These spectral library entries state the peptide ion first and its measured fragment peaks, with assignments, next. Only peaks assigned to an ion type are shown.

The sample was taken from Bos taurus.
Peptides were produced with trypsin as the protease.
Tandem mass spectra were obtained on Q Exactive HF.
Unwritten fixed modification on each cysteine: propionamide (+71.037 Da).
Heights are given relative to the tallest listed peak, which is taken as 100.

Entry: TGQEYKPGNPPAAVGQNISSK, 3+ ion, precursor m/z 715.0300
(155.083 3) [int. PG] (159.076 7) [b2] (186.086 5) [int. GQ] (234.145 6) [y2] (258.108 6) [int. QE]
(266.150 11) [int. PPA] (269.124 17) [b3-18] (287.136 15) [b3] (315.129 4) [int. GQE] (321.176 16) [y3]
(337.186 11) [int. PPAA] (366.176 3) [int. PGNP] (380.193 6) [int. NPPA] (397.220 6) [int. KPGN] (416.178 11) [b4]
(434.259 4) [y4] (436.253 6) [int. PPAAV] (479.718 6) [b9-17^2] (488.225 3) [b9^2] (528.244 3) [b10-17^2]
(536.292 13) [y11^2] (548.305 6) [y5] (579.241 7) [b5] (584.820 100) [y12^2] (612.291 8) [b12-17^2]
(620.798 4) [b12^2] (659.335 4) [y6-17] (689.325 4) [b6-18] (697.339 3) [b14-17^2] (718.875 9) [y15^2]
(733.384 46) [y7] (782.928 4) [y16^2] (832.453 24) [y8] (864.453 7) [y17^2] (903.490 20) [y9]
(919.975 4) [y18-18^2] (928.983 9) [y18^2] (958.419 12) [b9-17] (974.529 17) [y10] (975.451 43) [b9]
(1071.579 40) [y11] (1168.635 18) [y12] (1436.744 6) [y15]
Probability correct: 0.99

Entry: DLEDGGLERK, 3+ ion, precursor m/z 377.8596
(84.045 8) [imm E-18] (84.081 20) [imm K-17] (86.097 100) [imm L/I] (88.040 10) [a1] (102.055 11) [imm E]
(129.102 18) [y1-18] (130.086 10) [y1-17] (143.117 5) [int. GL-28] (147.112 19) [y1] (171.114 3) [int. GL]
(201.123 69) [a2] (227.065 6) [int. ED-18] (229.117 6) [b2] (245.076 3) [int. ED] (286.148 2) [int. ER]
(301.682 3) [y5^2] (303.213 9) [y2] (330.194 23) [y6^2] (387.707 13) [y7^2] (414.240 3) [y3-18]
(432.256 9) [y3] (443.224 37) [y8-18^2] (452.228 9) [y8^2] (493.231 4) [b9^2] (545.341 3) [y4]
(659.382 8) [y6] (774.401 3) [y7]
Probability correct: 0.99

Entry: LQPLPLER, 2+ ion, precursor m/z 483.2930
(70.066 14) [imm P] (84.045 7) [imm E-18] (86.097 100) [imm L/I] (101.071 20) [imm Q] (102.055 2) [imm E]
(175.119 11) [y1] (183.149 17) [int. PL-28] (211.144 11) [int. PL] (214.155 4) [a2] (225.123 17) [b2-17]
(226.121 3) [int. QP] (242.150 32) [b2] (257.653 4) [y4^2] (340.189 2) [int. PLE] (362.723 4) [y6^2]
(417.744 3) [y7-18^2] (497.272 5) [y4-17] (514.299 30) [y4] (627.385 2) [y5] (707.409 1) [y6-17]
(724.435 79) [y6] (835.465 1) [y7-17]
Probability correct: 0.95

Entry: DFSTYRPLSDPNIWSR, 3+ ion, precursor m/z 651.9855
(136.075 9) [imm Y] (158.092 5) [y1-17] (159.091 5) [imm W] (173.128 14) [int. LS-28] (175.119 13) [y1]
(201.122 5) [int. LS] (212.103 5) [int. PN] (213.086 5) [int. DP] (228.134 5) [int. NI] (235.107 100) [a2]
(263.102 22) [b2] (386.709 8) [y6^2] (448.228 12) [y3] (561.311 7) [y4] (675.352 7) [y5]
(752.390 9) [y12^2] (752.888 13) [y12^2 iso1] (772.407 59) [y6] (802.909 17) [y13^2] (837.919 9) [y14-17^2]
(846.427 65) [y14^2] (1184.605 7) [y10]
Probability correct: 0.99

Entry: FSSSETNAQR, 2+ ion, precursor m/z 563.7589
(120.081 100) [imm F] (175.120 24) [y1] (207.112 41) [a2] (217.098 21) [b2-18] (235.107 30) [b2]
(488.257 22) [y4] (589.304 38) [y5] (718.353 16) [y6] (805.376 23) [y7] (892.414 46) [y8]
(979.442 17) [y9]
Probability correct: 0.99

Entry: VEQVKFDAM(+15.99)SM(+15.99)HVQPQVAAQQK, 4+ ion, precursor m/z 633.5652
(200.139 7) [int. QV-28] (201.123 99) [a2] (226.118 42) [int. QP] (228.135 12) [int. QV] (228.170 11) [int. VK]
(229.118 66) [b2] (240.098 14) [int. EQ-18] (257.160 14) [y2-18] (258.108 10) [int. EQ] (258.145 18) [y2-17]
(271.140 11) [int. AAQ] (275.172 26) [y2] (325.188 11) [int. VQP] (357.177 37) [b3] (385.220 15) [y3-18]
(386.204 14) [y3-17] (399.197 7) [int. AAQQ] (403.229 12) [y3] (426.731 15) [y8-17^2] (435.244 39) [y8^2]
(456.244 12) [b4] (474.266 49) [y4] (545.304 100) [y5] (644.371 78) [y6] (709.317 23) [b12-18^2]
(718.326 24) [b12^2] (734.368 7) [y13^2] (755.401 14) [y7-17] (767.852 14) [b13^2] (811.392 11) [y21^3]
(831.883 68) [b14^2] (846.434 9) [b7] (869.487 45) [y8] (942.449 6) [y17-64^2] (942.956 14) [y17-64^2 iso1]
(944.439 18) [b16^2] (974.462 14) [y17^2] (980.511 12) [y9-17] (997.536 10) [y9] (1038.503 9) [y18^2]
(1096.597 9) [y10]
Probability correct: 0.99